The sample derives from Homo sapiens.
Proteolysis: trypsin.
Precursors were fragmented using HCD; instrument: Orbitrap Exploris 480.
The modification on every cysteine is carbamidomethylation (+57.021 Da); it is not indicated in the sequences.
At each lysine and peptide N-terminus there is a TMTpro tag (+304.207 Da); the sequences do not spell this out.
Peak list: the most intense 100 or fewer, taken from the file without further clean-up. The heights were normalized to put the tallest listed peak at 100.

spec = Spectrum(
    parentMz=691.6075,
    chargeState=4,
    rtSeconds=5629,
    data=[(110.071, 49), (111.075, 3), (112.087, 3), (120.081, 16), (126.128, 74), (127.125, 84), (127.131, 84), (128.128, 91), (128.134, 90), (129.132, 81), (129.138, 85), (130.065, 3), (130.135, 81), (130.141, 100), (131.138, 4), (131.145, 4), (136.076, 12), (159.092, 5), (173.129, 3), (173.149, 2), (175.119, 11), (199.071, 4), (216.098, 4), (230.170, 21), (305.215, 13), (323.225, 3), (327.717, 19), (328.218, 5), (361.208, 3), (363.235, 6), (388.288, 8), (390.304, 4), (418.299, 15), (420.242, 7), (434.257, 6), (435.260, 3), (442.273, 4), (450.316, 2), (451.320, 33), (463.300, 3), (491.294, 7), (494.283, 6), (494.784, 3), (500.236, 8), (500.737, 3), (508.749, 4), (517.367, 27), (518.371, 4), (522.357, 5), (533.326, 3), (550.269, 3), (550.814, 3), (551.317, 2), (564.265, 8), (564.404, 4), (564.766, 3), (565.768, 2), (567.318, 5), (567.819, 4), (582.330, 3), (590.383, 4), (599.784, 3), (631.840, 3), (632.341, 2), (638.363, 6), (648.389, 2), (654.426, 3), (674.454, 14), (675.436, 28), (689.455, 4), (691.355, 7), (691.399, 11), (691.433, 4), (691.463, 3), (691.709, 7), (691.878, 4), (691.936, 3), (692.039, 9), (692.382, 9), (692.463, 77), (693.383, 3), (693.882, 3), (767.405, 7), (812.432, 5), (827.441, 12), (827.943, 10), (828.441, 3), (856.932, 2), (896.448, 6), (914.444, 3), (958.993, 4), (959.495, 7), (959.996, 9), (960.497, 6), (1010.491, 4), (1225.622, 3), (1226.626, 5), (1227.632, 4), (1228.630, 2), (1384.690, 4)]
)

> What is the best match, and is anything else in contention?
#1 IVHAFDM[Oxidation]EDLGDKAVYCR (confidence 0.99)

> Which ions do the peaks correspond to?
immonium H = 110.07, immonium H 13C = 111.08, immonium R-NH3 = 112.09, immonium F = 120.08, reporter ion = 126.13, reporter ion = 127.13, reporter ion = 127.13, reporter ion = 128.13, reporter ion = 128.13, reporter ion = 129.13, reporter ion = 129.14, reporter ion = 130.14, reporter ion = 130.14, reporter ion = 131.14, reporter ion = 131.15, immonium Y = 136.08, y1 = 175.12, intact tag = 305.22, b3++ = 327.72, b3++ 13C = 328.22, b4++ = 363.24, a1 = 390.30, b1 = 418.30, b6++ = 494.28, b6++ 13C = 494.78, b2 = 517.37, b2 13C = 518.37, y6++ = 550.81, y6++ 13C = 551.32, b3 = 654.43

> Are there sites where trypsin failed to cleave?
1 altogether: after K13.

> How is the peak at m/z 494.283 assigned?
The peak at m/z 494.283 is b6++: the first 6 residues (IVHAFD), charge 2+.